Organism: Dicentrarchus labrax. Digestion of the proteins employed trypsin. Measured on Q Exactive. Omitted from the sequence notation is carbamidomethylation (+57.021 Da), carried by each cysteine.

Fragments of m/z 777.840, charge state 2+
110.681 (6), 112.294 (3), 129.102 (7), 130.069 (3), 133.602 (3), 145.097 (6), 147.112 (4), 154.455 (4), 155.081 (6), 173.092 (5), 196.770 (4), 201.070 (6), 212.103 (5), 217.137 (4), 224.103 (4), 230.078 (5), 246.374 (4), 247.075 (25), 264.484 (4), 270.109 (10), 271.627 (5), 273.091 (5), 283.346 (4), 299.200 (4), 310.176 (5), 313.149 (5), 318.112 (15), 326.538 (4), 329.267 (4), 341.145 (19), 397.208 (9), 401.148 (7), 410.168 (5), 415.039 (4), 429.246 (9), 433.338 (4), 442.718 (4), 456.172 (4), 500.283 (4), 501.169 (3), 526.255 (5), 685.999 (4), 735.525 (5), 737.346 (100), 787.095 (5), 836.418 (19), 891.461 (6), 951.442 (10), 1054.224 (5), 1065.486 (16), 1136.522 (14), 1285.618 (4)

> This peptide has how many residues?
Peptide length = 14 residues.

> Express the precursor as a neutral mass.
It is 1553.665 Da, since (m/z − 1.00728) × 2 gives that value.

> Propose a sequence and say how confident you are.
MDATANDVPNESYK
Estimated confidence: 0.99

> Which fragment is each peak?
129.10 y1-H2O, 145.10 int. AT-CO, 147.11 y1, 155.08 int. AT-H2O, 173.09 int. AT, 212.10 int. PN, 230.08 int. ND, 247.08 b2, 310.18 y2, 318.11 b3, 341.15 int. PNE, 397.21 y3, 401.15 b4-H2O, 526.26 y4, 737.35 y6, 836.42 y7, 951.44 y8, 1065.49 y9, 1136.52 y10

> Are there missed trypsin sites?
There are none.

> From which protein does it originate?
Protein disulfide-isomerase A4 (PDIA4, E6ZII6), residues 581 to 594.

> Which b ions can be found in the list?
b2 and b3.